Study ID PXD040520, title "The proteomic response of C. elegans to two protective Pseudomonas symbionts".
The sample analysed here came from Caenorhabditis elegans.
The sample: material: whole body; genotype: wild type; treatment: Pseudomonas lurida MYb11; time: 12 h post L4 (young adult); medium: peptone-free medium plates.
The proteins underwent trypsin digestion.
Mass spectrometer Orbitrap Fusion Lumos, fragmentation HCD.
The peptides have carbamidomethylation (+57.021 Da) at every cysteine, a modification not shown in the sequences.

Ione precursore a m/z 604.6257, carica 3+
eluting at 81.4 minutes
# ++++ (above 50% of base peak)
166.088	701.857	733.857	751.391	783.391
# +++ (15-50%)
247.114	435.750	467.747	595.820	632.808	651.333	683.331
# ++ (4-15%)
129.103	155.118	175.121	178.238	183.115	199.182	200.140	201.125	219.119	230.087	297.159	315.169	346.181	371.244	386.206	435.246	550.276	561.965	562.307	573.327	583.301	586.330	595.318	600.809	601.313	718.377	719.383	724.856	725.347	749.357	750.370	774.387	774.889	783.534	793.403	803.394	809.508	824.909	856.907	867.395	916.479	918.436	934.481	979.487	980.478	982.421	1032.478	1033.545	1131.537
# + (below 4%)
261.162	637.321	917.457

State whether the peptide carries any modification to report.
Affirmative: oxidation on M2 and oxidation on M15.

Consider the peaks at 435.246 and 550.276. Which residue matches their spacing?
The observed gap, 115.030, agrees with the residue mass of aspartate (D), 115.027.

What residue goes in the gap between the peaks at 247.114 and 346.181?
gap=99.067; residue=valine (V); residue mass=99.068

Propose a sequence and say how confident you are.
VM(ox)VTTGGTDLRDDIM(ox)R
P(correct): 99%

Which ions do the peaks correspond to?
175.121 (y1), 183.115 (b2-CH4SO), 201.125 (internal VT), 219.119 (a2), 247.114 (b2), 346.181 (b3), 371.244 (y3-CH4SO), 435.246 (y3), 435.750 (y7-CH4SO++), 467.747 (y7++), 550.276 (y4), 583.301 (parent-CH4SO+++), 600.809 (y11-CH4SO++), 601.313 (y11-CH4SO++ 13C), 632.808 (y11++), 651.333 (y12-CH4SO++), 683.331 (y12++), 701.857 (y13-CH4SO++), 724.856 (y13-H2O++), 725.347 (y13-NH3++), 733.857 (y13++), 751.391 (y14-CH4SO++), 774.387 (y14-H2O++), 774.889 (y14-H2O++ 13C), 783.391 (y14++), 803.394 (y6-H2O), 824.909 (y15-CH4SO++), 856.907 (y15++), 916.479 (y7-H2O), 917.457 (y7-NH3), 934.481 (y7)

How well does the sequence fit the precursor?
The expected m/z is 604.6257, making the error 0.0 ppm.